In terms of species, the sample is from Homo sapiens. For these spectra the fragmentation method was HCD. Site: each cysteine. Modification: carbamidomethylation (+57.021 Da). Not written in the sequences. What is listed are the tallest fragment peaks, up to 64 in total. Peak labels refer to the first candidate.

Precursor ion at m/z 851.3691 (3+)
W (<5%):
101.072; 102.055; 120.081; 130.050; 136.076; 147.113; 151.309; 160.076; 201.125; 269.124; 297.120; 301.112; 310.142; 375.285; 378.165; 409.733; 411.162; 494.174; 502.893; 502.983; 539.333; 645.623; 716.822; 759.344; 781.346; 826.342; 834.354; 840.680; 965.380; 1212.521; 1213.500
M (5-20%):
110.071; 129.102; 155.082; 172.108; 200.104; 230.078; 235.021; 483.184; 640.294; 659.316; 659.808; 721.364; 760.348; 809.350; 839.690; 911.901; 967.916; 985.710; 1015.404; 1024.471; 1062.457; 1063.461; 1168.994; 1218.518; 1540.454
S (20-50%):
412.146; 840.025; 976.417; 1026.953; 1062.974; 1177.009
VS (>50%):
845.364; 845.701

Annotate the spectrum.
147.113 y(1)+ +K; 721.364 y(6)+; 1024.471 y(9)+ +STD; 659.316 y(12)++ +VGH; 716.822 y(13)++ +D; 781.346 y(14)++ +E; 911.901 y(16)++ +NF; 976.417 y(17)++ +E; 1026.953 y(18)++ +T; 1062.457 y(19)++ +A; 1177.009 y(22)++ +GGD; 1212.521 y(23)++ +A; 200.104 b(2)+ +QA; 129.102 y(1)-H2O+; 967.916 y(17)-NH3++; 297.120 b(4)-NH3+; 411.162 b(5)-H2O+; 412.146 b(5)-NH3+; 483.184 b(6)-NH3+; 826.342 b(9)-H2O+; 101.072 a(1)+; 172.108 a(2)+; 845.364 prec-H2O+++; 845.701 prec-NH3+++; 230.078 internal-GGD; 301.112 internal-AGGD; 102.055 imm E; 110.071 imm H; 120.081 imm F

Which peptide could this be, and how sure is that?
QAGGDATENFEDVGHSTDAREMSK
Conf.: confident

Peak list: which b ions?
b2.

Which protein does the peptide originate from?
Cytochrome b5 (CYB5A, P00167), residues 54 to 77.

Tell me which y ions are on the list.
y1, y6, y9, y12, y13, y14, y16, y17, y18, y19, y22 and y23.

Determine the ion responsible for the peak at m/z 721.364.
m/z 721.364 is identified as y(6)+, representing the last 6 residues (AREMSK), charge 1+.